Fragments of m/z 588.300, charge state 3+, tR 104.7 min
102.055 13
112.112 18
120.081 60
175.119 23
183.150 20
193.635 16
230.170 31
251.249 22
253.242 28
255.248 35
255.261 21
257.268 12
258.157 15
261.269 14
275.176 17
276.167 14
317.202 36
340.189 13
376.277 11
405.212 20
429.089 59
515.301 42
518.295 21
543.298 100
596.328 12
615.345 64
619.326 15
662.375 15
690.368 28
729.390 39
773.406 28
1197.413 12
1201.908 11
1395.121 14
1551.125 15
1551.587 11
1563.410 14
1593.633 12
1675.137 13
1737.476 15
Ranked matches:
  (tmt)-SPEFTNENPLETR (99%)
Calculated monoisotopic mass: 1761.8736 Da | Cleavages seen: 9 of 12 | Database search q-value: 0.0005 | Protein: Sodium/potassium-transporting ATPase subunit alpha (A0A3Q2FU86) | Taxon: Cyprinodon variegatus | Neutral mass: 1761.878 Da | Order not shown by the fragments: P2-E3, T5-E7
Ions assigned:
102.055	imm E
120.081	imm F
175.119	y1
230.170	intact tag
258.157	y2-H2O
276.167	y2
317.202	b1
340.189	int. PLE
405.212	y3
515.301	a3
518.295	y4
543.298	b3
615.345	y5
662.375	a4
690.368	b4
729.390	y6
773.406	b5-H2O

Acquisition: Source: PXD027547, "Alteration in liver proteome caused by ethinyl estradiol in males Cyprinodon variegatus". Derived from Cyprinodon variegatus. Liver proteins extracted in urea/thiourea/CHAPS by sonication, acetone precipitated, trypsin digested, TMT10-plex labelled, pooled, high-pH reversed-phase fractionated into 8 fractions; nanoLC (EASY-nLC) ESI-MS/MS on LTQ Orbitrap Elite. Sample details: run type: fraction series; material: liver; sex: male; TMT mix: 5 ethinyl estradiol 100 ng/L pools and 5 solvent control (DMSO) pools; time: 7 days exposure. Proteins were digested with trypsin. MS instrument: LTQ Orbitrap Elite.